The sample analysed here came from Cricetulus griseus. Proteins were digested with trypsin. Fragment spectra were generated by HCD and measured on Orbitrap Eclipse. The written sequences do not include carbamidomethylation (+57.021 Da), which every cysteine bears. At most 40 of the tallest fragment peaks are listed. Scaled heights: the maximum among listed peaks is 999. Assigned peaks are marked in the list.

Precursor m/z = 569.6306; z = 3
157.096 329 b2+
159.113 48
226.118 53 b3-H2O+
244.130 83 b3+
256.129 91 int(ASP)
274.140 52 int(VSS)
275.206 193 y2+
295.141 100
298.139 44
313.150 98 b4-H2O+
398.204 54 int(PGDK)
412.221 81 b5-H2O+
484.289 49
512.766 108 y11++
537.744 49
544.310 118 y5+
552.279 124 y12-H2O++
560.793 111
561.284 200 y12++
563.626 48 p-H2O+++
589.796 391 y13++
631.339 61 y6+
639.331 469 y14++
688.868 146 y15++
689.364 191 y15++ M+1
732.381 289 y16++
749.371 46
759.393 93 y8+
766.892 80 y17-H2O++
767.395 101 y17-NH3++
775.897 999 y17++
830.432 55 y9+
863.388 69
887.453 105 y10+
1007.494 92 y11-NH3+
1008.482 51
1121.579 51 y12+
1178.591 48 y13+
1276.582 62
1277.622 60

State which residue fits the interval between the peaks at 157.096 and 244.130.
The spacing comes out at 87.034. That corresponds to serine (S), residue mass 87.032.

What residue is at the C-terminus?
K = lysine.

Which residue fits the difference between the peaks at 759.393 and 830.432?
The distance between the peaks is 71.039, which fits the residue mass of alanine (A), 71.037.

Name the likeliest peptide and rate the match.
GVSSVVGPHGAGASPGDKK (99%)

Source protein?
DIS3-like exonuclease 2 (Dis3l2, A0A9J7GSM0), residues 18 to 36.

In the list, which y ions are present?
y2, y5, y6, y8, y9, y10, y11, y12, y13, y14, y15, y16 and y17.

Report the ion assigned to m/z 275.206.
Peak at m/z 275.206, assigned y2+: the last 2 residues (KK), charge 1+.